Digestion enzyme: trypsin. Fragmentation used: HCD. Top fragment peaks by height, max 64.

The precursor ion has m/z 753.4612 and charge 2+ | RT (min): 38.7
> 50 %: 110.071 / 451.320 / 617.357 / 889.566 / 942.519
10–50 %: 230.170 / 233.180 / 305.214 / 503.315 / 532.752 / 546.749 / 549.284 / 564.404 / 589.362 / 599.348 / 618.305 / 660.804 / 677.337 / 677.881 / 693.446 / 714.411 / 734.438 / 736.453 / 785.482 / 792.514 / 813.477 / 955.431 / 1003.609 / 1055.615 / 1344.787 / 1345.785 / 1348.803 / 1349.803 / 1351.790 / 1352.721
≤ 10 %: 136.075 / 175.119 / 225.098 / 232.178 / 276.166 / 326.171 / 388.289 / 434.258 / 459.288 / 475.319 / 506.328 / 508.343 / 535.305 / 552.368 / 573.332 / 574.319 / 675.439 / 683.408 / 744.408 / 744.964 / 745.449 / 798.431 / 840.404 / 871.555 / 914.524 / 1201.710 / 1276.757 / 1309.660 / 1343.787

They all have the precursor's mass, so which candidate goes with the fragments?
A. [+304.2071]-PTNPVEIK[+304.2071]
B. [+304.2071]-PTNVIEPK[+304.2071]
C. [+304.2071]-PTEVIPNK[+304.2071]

Chosen: A ([+304.2071]-PTNPVEIK[+304.2071]). Counting the matched b and y ions gives 12 for A, 6 for B and 4 for C.

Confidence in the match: 0.99
Ion assignments: intact tag 305.214, internal PVE 326.171, y1+ 451.320, a2+ 475.319, b2+ 503.315, y2+ 564.404, a3+ 589.362, b3-H2O+ 599.348, b3+ 617.357, y3-H2O+ 675.439, y3+ 693.446, b4+ 714.411, a5+ 785.482, y4+ 792.514, b5+ 813.477, y5-H2O+ 871.555, y5+ 889.566, a6+ 914.524, b6+ 942.519, y6+ 1003.609, b7+ 1055.615